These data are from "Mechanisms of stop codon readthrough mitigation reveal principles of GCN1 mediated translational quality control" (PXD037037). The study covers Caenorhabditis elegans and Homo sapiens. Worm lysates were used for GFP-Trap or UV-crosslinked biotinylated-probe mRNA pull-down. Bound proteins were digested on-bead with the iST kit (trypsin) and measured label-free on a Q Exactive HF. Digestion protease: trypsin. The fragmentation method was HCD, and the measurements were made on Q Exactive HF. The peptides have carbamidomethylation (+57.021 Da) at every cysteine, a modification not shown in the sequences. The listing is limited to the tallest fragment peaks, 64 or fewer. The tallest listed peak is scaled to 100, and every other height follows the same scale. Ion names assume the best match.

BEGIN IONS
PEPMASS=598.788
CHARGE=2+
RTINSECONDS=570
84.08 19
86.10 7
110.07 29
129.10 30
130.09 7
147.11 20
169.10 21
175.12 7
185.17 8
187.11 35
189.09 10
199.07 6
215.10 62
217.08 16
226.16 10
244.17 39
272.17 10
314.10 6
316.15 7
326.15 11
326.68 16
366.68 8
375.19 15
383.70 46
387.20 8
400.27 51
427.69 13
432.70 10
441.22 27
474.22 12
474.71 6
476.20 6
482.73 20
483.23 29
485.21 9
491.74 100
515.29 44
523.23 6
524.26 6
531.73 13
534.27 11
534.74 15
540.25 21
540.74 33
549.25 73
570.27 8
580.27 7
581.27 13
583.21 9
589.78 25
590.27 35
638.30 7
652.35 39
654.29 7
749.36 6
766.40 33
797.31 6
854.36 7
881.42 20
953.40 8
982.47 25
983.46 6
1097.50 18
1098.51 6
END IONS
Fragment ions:
- y1 +K, 147.11
- y2 +P, 244.17
- y3 +R, 400.27
- y4 +D, 515.29
- y5 +H, 652.35
- y5++, 326.68
- y6 +N, 766.40
- y6++, 383.70
- y7 +D, 881.42
- y7++, 441.22
- y8 +T, 982.47
- y8++, 491.74
- y9 +D, 1097.50
- y9++, 549.25
- b2 +VD, 215.10
- b3 +T, 316.15
- b7, 797.31
- b8 +R, 953.40
- y1-H2O, 129.10
- y1-NH3, 130.09
- y2-H2O, 226.16
- y6-NH3, 749.36
- y6-NH3++, 375.19
- y7-NH3++, 432.70
- y8-H2O++, 482.73
- y8-NH3++, 483.23
- y9-H2O++, 540.25
- y9-NH3++, 540.74
- a2, 187.11
- prec-H2O++, 589.78
- prec-NH3++, 590.27
- int DT-CO, 189.09
- int DT-H2O, 199.07
- int DT, 217.08
- imm. K-NH3, 84.08
- imm. H, 110.07
Proposed sequence: VDTDNHDRPK (0.99)
Modified residues: none
Chemical formula: C48H77N17O19
Share of listed intensity explained: 80%
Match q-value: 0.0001
Source protein: Peptidyl-prolyl cis-trans isomerase (cyn-12, Q18445)
Measured neutral mass: 1195.561 Da